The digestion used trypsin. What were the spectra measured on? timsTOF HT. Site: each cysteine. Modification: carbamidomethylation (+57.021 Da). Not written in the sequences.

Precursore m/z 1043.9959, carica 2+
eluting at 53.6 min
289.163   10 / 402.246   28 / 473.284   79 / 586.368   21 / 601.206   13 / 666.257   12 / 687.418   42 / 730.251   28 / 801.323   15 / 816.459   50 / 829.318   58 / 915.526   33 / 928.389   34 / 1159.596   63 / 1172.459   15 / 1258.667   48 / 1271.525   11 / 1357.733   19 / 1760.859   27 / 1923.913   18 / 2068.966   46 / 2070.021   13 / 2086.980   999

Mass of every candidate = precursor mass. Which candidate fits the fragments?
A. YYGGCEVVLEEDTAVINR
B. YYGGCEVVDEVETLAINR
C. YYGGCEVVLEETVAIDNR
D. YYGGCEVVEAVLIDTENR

Option B: YYGGCEVVDEVETLAINR. Series b and y, matched ions: 11 for A, 18 for B, 10 for C and 10 for D.

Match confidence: almost certain
Fragment assignments: 289.163: y2; 402.246: y3; 473.284: y4; 586.368: y5; 601.206: b5; 687.418: y6; 730.251: b6; 801.323: a7; 816.459: y7; 829.318: b7; 915.526: y8; 928.389: b8; 1159.596: y10; 1172.459: b10; 1258.667: y11; 1271.525: b11; 1357.733: y12; 1760.859: y16; 1923.913: y17; 2086.980: prec